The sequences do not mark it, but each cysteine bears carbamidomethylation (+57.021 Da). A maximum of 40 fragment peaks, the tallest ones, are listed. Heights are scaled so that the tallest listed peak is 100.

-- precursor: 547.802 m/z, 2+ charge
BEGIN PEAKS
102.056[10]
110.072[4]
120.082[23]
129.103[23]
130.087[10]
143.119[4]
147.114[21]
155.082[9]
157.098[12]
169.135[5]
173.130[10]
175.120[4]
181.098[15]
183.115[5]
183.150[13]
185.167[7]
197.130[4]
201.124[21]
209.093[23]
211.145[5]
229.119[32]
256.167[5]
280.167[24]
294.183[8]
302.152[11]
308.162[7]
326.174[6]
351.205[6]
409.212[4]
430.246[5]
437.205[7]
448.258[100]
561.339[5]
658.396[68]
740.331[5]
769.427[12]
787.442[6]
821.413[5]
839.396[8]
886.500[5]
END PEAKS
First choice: (-17.03)-QPVEPLPGFK
Assignment confidence: 99%
Formula: C53H79N11O14; Calculated monoisotopic mass: 1093.5808 Da; Backbone bonds with an ion: 8 of 9; From protein: Translation factor GUF1, mitochondrial (GUF1, Q8N442); Observed mass: 1093.589 Da; Stretches of unproven order: Q1-P2
Matched peaks:
* 102.056 = immonium E
* 120.082 = immonium F
* 129.103 = y1-H2O
* 130.087 = y1-NH3
* 147.114 = y1
* 155.082 = PG internal
* 169.135 = PV-CO internal
* 181.098 = a2
* 183.150 = PL-CO internal
* 197.130 = PV internal
* 201.124 = VE-CO internal
* 209.093 = b2
* 211.145 = PL internal
* 229.119 = VE internal
* 280.167 = a3
* 294.183 = y2
* 302.152 = PGF internal
* 308.162 = b3
* 326.174 = PVE internal
* 351.205 = y3
* 409.212 = a4
* 430.246 = y4-H2O
* 437.205 = b4
* 448.258 = y4
* 561.339 = y5
* 658.396 = y6
* 769.427 = y7-H2O
* 787.442 = y7
* 886.500 = y8

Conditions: Taxonomy: Homo sapiens. Protease for the digest: trypsin. Fragmentation used: HCD.